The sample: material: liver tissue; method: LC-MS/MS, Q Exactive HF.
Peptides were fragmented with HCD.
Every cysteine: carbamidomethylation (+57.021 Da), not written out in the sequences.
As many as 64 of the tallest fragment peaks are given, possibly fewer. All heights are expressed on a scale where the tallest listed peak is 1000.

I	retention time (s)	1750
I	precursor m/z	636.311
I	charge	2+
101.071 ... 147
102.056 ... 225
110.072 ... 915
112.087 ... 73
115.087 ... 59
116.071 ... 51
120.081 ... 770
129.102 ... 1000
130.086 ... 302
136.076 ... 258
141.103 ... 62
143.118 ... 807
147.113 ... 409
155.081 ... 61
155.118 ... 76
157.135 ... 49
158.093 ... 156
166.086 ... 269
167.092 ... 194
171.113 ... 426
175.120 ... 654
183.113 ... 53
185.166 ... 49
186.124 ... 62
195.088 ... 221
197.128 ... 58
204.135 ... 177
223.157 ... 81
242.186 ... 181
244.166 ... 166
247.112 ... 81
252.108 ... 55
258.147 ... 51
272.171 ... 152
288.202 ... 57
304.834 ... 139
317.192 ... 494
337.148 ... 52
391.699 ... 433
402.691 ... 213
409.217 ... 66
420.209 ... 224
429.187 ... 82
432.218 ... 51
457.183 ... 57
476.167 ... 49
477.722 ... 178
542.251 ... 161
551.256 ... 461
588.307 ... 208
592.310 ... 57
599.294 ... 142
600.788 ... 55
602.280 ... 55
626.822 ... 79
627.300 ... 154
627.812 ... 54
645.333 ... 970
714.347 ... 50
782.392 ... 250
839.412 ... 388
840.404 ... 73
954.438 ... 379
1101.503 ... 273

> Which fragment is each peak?
y1 +R = 175.12, y3 +AA = 317.19, y4 +D = 432.22, y6 +GV = 588.31, y7 +G = 645.33, y8 +H = 782.39, y8++ = 391.70, y9 +G = 839.41, y9++ = 420.21, y10 +D = 954.44, y10++ = 477.72, y11 +F = 1101.50, y11++ = 551.26, y12++ +V = 600.79, b2 +AV = 171.11, b9 = 840.40, y1-NH3 = 158.09, y11-H2O++ = 542.25, a2 = 143.12, int(GH-CO) = 167.09, int(GH) = 195.09, int(GHG) = 252.11, int(FDGH) = 457.18, imm(H) = 110.07, imm(R-NH3) = 112.09, imm(F) = 120.08

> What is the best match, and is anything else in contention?
AVFDGHGGVDAAR (confidence 99%)

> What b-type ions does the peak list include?
b2 and b9.

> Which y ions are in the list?
y1, y3, y4, y6, y7, y8, y9, y10, y11 and y12.

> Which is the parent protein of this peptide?
Protein phosphatase 1F (PPM1F, P49593), residues 195 to 207.

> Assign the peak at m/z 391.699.
Ion: y8++. m/z: 391.699. Corresponds to the last 8 residues (HGGVDAAR), charge 2+.